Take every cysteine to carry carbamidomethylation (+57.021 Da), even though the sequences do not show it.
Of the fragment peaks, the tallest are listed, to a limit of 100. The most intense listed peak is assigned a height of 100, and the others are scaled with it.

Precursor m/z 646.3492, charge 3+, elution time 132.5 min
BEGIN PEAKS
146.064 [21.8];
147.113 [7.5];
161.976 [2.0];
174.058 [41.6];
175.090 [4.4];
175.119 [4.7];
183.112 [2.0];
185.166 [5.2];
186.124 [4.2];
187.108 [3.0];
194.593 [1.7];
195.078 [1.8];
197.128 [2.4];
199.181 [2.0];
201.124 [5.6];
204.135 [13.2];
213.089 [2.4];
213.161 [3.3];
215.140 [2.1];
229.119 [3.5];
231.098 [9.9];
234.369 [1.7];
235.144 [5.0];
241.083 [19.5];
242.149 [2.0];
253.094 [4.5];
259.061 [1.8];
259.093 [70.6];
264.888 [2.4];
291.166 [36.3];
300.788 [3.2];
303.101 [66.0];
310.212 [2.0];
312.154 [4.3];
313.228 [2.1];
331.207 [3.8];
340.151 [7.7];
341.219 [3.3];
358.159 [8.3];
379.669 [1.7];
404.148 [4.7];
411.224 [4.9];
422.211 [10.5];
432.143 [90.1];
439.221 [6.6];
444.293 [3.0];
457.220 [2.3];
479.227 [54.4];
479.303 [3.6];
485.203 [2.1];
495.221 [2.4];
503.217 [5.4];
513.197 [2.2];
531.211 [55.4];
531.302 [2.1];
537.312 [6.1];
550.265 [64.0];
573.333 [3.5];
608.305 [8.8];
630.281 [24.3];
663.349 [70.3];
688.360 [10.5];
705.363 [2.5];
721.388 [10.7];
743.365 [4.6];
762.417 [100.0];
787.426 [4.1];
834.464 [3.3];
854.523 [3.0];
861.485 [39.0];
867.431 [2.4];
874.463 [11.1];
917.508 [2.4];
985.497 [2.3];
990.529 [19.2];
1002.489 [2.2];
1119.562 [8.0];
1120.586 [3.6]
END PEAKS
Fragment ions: y1 +R = 175.119, y3 +GV = 331.207, y4 +I = 444.293, y5 +E = 573.333, y6 +D = 688.360, y7 +V = 787.426, y8 +S = 874.463, b2 +DH = 253.094, b4 +LE = 495.221, b5 +L = 608.305, b6 +I = 721.388, b7 +L = 834.464, y9-NH3 = 985.497, b8-H2O = 917.508
Top candidate: DHLELILTQSVDEIGVR
Estimated confidence: 90%
Could also be: none
Chemical formula: C84H141N23O29
Calculated monoisotopic mass: 1936.0266 Da
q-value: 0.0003
Neutral mass: 1936.026 Da

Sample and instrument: Taxon: Rattus norvegicus. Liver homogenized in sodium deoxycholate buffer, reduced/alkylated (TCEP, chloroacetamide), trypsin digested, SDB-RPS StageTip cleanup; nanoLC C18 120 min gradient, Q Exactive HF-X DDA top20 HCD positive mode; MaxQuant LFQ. Conditions of this sample: strain: Sprague-Dawley; material: liver; treatment: none (standard diet alone); dose: 0 mg/kg body weight; medium: standard diet; time: 12 weeks. The proteins were cleaved with trypsin. Fragmentation type: HCD.